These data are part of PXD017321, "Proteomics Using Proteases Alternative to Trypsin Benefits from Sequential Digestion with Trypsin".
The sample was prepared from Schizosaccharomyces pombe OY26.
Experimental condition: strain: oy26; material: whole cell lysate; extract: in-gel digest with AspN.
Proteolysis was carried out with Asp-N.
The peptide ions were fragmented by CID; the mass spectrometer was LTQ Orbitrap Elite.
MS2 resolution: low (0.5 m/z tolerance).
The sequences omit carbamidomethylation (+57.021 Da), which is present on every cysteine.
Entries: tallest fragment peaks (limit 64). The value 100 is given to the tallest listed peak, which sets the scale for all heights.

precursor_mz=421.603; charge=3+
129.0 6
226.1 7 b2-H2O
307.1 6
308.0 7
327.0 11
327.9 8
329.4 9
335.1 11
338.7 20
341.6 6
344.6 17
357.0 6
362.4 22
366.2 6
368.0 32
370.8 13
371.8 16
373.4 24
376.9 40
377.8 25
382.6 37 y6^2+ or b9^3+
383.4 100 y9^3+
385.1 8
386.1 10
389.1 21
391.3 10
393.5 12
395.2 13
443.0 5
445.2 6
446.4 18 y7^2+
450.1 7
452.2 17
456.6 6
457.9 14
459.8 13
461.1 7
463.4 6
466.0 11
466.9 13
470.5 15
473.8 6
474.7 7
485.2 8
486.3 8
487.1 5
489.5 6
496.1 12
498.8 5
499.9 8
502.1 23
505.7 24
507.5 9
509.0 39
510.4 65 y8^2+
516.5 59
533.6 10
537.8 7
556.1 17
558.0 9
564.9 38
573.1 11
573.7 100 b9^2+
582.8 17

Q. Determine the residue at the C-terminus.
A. V, that is, valine.

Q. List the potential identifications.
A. DKKKRKTFLV
How sure: 99%

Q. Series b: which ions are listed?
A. b9.

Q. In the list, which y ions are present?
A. y7, y8 and y9.

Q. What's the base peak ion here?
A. The signal at m/z 383.4 corresponds to y9^3+, namely the last 9 residues (KKKRKTFLV), charge 3+.